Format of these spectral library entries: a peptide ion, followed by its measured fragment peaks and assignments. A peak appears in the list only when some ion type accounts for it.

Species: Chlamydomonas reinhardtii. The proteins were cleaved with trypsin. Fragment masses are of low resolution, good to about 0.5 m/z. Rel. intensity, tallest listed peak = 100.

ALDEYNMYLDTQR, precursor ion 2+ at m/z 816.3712
{404.27, 29.4} [y3]
{519.26, 79.3} [y4]
{632.43, 100.0} [y5]
{689.37, 19.0} [b6-NH3]
{706.38, 19.2} [b6]
{724.51, 17.3} [y11²⁺]
{795.46, 87.4} [y6]
{796.46, 28.9} [y6 iso1]
{807.49, 54.2} [precursor-H2O²⁺]
{837.40, 26.7} [b7]
{926.53, 40.9} [y7]
{927.64, 21.8} [y7 iso1]
{1000.55, 23.2} [b8]
{1040.62, 82.2} [y8]
{1041.60, 26.0} [y8 iso1]
{1096.58, 16.1} [b9-NH3]
{1113.60, 34.9} [b9]
{1203.66, 27.8} [y9]
{1228.59, 17.5} [b10]
P(correct): 99%

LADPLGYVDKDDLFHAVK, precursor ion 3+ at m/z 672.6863
{567.24, 2.3} [b6]
{573.37, 15.4} [y15³⁺]
{611.73, 39.7} [y16³⁺]
{754.22, 10.7} [y13²⁺]
{859.28, 82.9} [y15²⁺]
{916.80, 100.0} [y16²⁺]
{952.29, 21.6} [y17²⁺]
P(correct): 99%

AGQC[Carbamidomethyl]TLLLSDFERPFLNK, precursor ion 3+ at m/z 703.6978
{257.08, 4.5} [b3]
{526.05, 9.4} [y8²⁺]
{583.44, 10.3} [y9²⁺]
{613.39, 6.0} [b6-H2O]
{627.10, 40.0} [y10²⁺]
{631.36, 4.5} [b6]
{661.30, 53.3} [y16³⁺]
{674.54, 8.7} [y11-H2O²⁺ or y17-NH3³⁺]
{683.61, 44.4} [y11²⁺]
{740.15, 61.2} [y12²⁺]
{796.70, 41.1} [y13²⁺]
{847.29, 62.0} [y14²⁺]
{927.34, 100.0} [y15²⁺]
{991.47, 11.2} [y16²⁺]
P(correct): 99%